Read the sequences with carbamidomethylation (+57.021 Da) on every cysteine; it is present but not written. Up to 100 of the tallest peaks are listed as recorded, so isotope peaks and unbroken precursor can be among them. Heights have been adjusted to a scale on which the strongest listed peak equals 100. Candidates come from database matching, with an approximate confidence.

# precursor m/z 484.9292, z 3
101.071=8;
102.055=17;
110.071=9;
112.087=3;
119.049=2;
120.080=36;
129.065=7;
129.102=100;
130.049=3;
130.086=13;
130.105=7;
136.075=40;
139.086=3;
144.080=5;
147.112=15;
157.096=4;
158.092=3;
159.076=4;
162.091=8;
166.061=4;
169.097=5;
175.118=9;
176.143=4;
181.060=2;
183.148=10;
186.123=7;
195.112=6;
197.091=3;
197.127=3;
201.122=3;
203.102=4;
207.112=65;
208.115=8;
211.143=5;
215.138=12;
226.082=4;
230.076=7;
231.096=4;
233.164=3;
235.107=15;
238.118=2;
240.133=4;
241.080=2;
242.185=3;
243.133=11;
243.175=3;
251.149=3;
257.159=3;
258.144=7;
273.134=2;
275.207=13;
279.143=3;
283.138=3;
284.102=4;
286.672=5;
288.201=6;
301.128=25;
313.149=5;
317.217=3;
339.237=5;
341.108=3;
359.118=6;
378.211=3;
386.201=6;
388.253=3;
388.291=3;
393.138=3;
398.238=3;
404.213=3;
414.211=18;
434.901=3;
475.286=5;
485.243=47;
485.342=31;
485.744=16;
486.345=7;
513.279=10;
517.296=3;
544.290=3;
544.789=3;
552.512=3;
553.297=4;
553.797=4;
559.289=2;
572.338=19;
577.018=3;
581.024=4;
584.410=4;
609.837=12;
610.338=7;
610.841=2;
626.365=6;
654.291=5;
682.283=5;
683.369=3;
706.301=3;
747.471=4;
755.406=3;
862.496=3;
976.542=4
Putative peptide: SFIENDYVPLKK (99%)
PTMs: none
Chemical formula: C68H105N15O20
Cleavages seen: 11 of 11
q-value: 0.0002
Source protein: NADH dehydrogenase [ubiquinone] 1 alpha subcomplex subunit 2 (Bm6962, A0A0J9XKE0)
Organism: Brugia malayi
Neutral mass: 1451.766 Da
Marked peaks:
- y1, 147.112
- y2, 275.207
- y3, 388.291
- y4^2+, 243.175
- y5, 584.410
- y6, 747.471
- y7, 862.496
- y8, 976.542
- y9^2+, 553.297
- y10^2+, 609.837
- y11^2+, 683.369
- b2, 235.107
- b6, 706.301
- y1-H2O, 129.102
- y1-NH3, 130.086
- y9-H2O^2+, 544.290
- a2, 207.112
- PLK internal, 339.237
- END-H2O internal, 341.108
- END internal, 359.118
- NDY internal, 393.138
- immonium E, 102.055
- immonium F, 120.080
- immonium Y, 136.075
- y1-H2O M+1, 130.105
- a2 M+1, 208.115
- y9-H2O^2+ M+1, 544.789
- y9^2+ M+1, 553.797
- y10^2+ M+1, 610.338
- y10^2+ M+2, 610.841
Likely also present: YHLVIEQPSAGIK, 3+, precursor 485.61. Ions: b2 301.128, y3 317.217, y4 388.253, b3 414.211, y5 475.286, b4 513.279, y6 572.338, b5 626.365, b6 755.406

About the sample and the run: The material is from Brugia malayi. Proteolytic enzyme: trypsin. The measurements were made on Q Exactive.